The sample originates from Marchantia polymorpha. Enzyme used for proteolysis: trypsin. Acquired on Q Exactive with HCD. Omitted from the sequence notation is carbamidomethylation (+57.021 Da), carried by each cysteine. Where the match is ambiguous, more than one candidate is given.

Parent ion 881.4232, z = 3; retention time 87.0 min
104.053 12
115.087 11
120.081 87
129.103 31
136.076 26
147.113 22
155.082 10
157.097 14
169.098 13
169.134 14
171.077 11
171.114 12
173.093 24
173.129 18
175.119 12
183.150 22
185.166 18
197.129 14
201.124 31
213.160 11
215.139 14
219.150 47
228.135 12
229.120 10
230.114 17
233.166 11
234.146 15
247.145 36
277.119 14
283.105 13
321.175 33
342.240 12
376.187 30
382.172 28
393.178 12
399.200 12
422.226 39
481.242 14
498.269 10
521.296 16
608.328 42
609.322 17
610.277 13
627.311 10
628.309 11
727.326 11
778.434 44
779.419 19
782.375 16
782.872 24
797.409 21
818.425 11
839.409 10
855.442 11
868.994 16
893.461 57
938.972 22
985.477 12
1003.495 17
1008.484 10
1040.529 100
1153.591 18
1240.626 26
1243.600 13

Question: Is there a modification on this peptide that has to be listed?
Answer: No, none to report.

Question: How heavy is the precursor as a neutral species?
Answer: Applying (m/z − 1.00728) × 3 yields 2641.248 Da.

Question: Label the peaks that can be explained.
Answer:
y1 +K: 147.113
y2 +S: 234.146
y3 +S: 321.175
y4 +T: 422.226
y5 +V: 521.296
y6 +S: 608.328
y8 +GL: 778.434
y9 +D: 893.461
y10 +F: 1040.529
y20++: 1008.484
y25++: 1243.600
b2 +VG: 157.097
b5 +NGA: 399.200
b6 +V: 498.269
b7 +E: 627.311
b9 +GL: 797.409
b11 +GM: 985.477
b5-NH3: 382.172
b6-NH3: 481.242
b7-NH3: 610.277
a2: 129.103
int(AV): 171.114
int(SL-CO): 173.129
int(SL): 201.124
int(GAV): 228.135
int(VE): 229.120
int(LFD): 376.187
imm. M: 104.053
imm. F: 120.081

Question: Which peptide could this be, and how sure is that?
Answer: VGNGAVEGLGMNDSTSLFDGLSVTSSK [near certain, 99%]

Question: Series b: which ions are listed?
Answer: b2, b5, b6, b7, b9 and b11.